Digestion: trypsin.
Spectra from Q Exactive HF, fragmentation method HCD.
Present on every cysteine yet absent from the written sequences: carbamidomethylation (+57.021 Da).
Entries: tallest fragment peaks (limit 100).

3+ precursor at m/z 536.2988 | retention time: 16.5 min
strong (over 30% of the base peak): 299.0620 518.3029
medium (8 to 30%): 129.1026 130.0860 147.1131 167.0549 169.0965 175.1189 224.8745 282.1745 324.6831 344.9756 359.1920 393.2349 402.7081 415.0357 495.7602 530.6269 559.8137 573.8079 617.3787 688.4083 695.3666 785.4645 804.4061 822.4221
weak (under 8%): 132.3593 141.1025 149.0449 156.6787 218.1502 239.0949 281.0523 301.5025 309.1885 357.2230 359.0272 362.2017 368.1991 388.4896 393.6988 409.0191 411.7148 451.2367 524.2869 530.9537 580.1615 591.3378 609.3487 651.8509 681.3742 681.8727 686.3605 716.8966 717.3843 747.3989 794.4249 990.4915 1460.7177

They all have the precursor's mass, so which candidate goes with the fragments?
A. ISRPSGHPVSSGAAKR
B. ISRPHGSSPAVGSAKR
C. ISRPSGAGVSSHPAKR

Option B. Matches among the b and y ions: 5 for A, 16 for B and 4 for C.

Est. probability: 0.99
Peak annotations: 175.1189 is y1; 518.3029 is y5; 617.3787 is y6; 309.1885 is y6(2+); 688.4083 is y7; 785.4645 is y8; 393.2349 is y8(2+); 747.3989 is y15(2+); 357.2230 is b3; 591.3378 is b5; 324.6831 is b6(2+); 368.1991 is b7(2+); 822.4221 is b8; 411.7148 is b8(2+); 495.7602 is b10(2+); 573.8079 is b12(2+); 695.3666 is y14-17(2+); 717.3843 is b7-18; 359.1920 is b7-18(2+); 804.4061 is b8-18; 402.7081 is b8-18(2+); 451.2367 is b9-18(2+); 794.4249 is a8; 530.6269 is p-17(3+); 141.1025 is int. PA-28; 169.0965 is int. PA